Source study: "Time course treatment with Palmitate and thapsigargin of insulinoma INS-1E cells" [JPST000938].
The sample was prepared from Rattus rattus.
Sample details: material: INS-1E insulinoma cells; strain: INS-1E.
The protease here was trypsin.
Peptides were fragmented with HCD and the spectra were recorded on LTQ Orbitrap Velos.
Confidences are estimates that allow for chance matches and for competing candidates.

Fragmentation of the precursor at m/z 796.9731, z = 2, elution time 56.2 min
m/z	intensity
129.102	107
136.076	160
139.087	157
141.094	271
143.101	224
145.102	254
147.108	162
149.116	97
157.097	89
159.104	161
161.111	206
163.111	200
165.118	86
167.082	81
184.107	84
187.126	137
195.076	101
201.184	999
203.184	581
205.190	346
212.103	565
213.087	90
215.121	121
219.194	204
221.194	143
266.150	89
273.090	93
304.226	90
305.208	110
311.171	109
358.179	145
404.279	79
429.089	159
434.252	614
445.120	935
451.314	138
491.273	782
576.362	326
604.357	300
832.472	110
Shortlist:
  [iTRAQ8plex]-EGLLDPNVK[iTRAQ8plex], near certain
Modified residues: an iTRAQ 8-plex tag on the N-terminus and an iTRAQ 8-plex tag on K9
Elemental formula: C57[13C]14H121N17[15N]2O21
Monoisotopic mass: 1591.9395 Da
Bond coverage: 5 of 8
Measured neutral mass: 1591.932 Da
Stretches of unproven order: L4-D5, P6-V8
What each peak is:
129.102	107	none
136.076	160	none
139.087	157	none
141.094	271	none
143.101	224	none
145.102	254	none
147.108	162	none
149.116	97	none
157.097	89	none
159.104	161	none
161.111	206	none
163.111	200	none
165.118	86	none
167.082	81	none
184.107	84	none
187.126	137	none
195.076	101	none
201.184	999	none
203.184	581	none
205.190	346	none
212.103	565	none
213.087	90	none
215.121	121	none
219.194	204	none
221.194	143	none
266.150	89	none
273.090	93	none
304.226	90	none
305.208	110	intact tag
311.171	109	int PNV
358.179	145	none
404.279	79	none
429.089	159	none
434.252	614	b1
445.120	935	none
451.314	138	y1
491.273	782	b2
576.362	326	a3
604.357	300	b3
832.472	110	b5